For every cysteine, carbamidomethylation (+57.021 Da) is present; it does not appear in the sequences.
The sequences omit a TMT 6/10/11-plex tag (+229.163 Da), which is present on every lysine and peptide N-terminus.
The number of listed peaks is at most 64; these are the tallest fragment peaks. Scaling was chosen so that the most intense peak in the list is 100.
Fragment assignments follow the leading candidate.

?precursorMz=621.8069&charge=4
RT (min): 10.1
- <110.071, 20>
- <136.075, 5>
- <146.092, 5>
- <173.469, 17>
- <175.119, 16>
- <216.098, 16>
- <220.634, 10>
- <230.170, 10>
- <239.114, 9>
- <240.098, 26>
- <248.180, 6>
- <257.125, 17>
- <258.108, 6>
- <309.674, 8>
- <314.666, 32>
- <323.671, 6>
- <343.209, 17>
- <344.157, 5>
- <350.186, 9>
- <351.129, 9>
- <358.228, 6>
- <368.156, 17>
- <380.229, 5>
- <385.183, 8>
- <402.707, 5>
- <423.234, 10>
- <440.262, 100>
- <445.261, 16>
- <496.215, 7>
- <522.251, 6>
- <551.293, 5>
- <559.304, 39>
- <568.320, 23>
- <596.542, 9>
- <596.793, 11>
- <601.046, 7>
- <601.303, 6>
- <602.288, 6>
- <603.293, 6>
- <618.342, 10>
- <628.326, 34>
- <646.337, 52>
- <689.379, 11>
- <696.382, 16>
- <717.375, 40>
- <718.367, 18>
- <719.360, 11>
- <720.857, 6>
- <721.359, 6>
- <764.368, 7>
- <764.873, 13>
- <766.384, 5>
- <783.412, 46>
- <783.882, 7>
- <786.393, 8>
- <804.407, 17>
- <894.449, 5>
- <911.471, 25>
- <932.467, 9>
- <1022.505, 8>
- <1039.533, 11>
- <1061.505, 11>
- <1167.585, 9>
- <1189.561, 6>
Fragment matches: y1 (175.119) | internal SQ (216.098) | y4(2+) (220.634) | tag ion (230.170) | internal QE-H2O (240.098) | internal QQ (257.125) | internal QE (258.108) | y3 (343.209) | internal QQS (344.157) | b2 (358.228) | internal QQQ (385.183) | y4-NH3 (423.234) | y4 (440.262) | b3 (445.261) | y5-NH3 (551.293) | b4 (559.304) | y5 (568.320) | a5 (618.342) | b5-H2O (628.326) | b5 (646.337) | a6 (689.379) | y6 (696.382) | b6 (717.375) | y7-NH3 (766.384) | y7 (783.412) | b7-H2O (786.393) | b7 (804.407) | y8-NH3 (894.449) | y8 (911.471) | b8 (932.467) | y9-NH3 (1022.505) | y9 (1039.533) | b9 (1061.505) | y10 (1167.585) | b10 (1189.561)
Top hit: AGSNSASQEQQQQQSQQPPAR 99%
Chemical formula: C96[13C]4H163N34[15N]O39
Share of listed intensity explained: 70%
Bond coverage: 18 of 20
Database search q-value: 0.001
Residues the ladder does not order: A1-G2, P19-A20

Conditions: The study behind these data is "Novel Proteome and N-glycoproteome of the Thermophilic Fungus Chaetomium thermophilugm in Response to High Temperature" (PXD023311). Taxon: Thermochaetoides thermophila. Conditions of this sample: strain: CGMCC 3.17990; material: mycelium; medium: CCM medium; time: 3 days growth; temperature: 30, 50 and 55 °C mixed in one TMT set; fraction: 2. Proteins were cut into peptides with trypsin. Instrument used: Q Exactive Plus. Fragmentation used: HCD.